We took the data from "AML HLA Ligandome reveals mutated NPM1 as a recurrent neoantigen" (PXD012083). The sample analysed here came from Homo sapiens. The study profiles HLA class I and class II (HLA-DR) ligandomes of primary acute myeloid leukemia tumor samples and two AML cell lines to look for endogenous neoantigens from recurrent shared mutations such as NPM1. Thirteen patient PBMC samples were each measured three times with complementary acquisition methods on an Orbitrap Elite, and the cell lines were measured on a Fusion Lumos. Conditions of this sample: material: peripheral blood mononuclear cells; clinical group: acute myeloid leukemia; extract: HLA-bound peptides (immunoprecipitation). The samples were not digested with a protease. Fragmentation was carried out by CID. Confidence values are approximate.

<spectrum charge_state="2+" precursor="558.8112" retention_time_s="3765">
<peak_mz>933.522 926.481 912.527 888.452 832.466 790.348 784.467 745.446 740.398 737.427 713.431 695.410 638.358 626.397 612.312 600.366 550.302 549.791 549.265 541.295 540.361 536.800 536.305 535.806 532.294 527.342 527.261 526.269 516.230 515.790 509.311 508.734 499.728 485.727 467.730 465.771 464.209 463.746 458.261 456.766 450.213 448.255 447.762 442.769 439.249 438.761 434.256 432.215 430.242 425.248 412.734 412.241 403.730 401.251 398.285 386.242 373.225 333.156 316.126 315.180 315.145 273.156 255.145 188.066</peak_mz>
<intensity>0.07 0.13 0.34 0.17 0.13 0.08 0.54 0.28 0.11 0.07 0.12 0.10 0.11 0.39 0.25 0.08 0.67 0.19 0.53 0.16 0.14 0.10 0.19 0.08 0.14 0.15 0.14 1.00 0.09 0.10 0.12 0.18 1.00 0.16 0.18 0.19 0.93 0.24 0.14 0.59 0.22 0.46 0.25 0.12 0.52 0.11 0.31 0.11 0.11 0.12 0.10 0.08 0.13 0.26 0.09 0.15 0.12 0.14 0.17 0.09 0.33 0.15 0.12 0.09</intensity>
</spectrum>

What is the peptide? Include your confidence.
RIKEVSAQW (99%)

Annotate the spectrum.
315.145,y2-18
316.126,y2-17
333.156,y2
398.285,b3
447.762,b8-18^2
448.255,b8-17^2
456.766,b8^2
550.302,prec-17^2
626.397,b5
713.431,b6
784.467,b7
912.527,b8

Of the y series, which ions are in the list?
y2.

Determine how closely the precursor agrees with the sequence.
With a calculated m/z of 558.8116, the error comes to -0.8 ppm.

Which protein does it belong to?
Spectrin beta chain, erythrocytic (SPTB, P11277), residues 717 to 725.

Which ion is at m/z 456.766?
At m/z 456.766: b8^2, corresponding to the first 8 residues (RIKEVSAQ), charge 2+.